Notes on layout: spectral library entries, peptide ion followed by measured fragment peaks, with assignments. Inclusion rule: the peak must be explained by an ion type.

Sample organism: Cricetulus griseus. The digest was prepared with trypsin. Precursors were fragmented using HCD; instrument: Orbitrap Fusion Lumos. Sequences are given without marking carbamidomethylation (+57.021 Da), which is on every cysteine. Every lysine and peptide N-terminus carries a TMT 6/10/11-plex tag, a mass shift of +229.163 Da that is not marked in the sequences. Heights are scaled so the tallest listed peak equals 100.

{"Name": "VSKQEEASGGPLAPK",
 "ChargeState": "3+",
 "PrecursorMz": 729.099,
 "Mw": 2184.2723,
 "ms2": [[230.170, 53.1, "cleaved tag"], [301.244, 7.9, "a1"], [329.239, 7.6, "b1"], [376.276, 19.2, "y1"], [416.271, 6.2, "b2"], [473.328, 100.0, "y2"], [515.819, 9.7, "b5++"], [544.366, 18.2, "y3"], [580.340, 15.8, "b6++"], [580.842, 18.5, "b6++ isotope"], [615.859, 7.3, "b7++"], [616.360, 10.5, "b7++ isotope"], [657.450, 3.9, "y4"], [659.375, 4.0, "b8++"], [687.886, 6.4, "b9++"], [716.396, 22.2, "b10++"], [754.503, 5.9, "y5"], [764.923, 3.8, "b11++"], [811.525, 3.6, "y6"], [821.466, 4.9, "b12++"], [868.546, 3.9, "y7"], [869.547, 3.9, "y7 isotope"], [1159.672, 3.8, "b6"], [1160.675, 4.0, "b6 isotope"], [1431.784, 4.1, "b10"]]}
Conf.: 0.99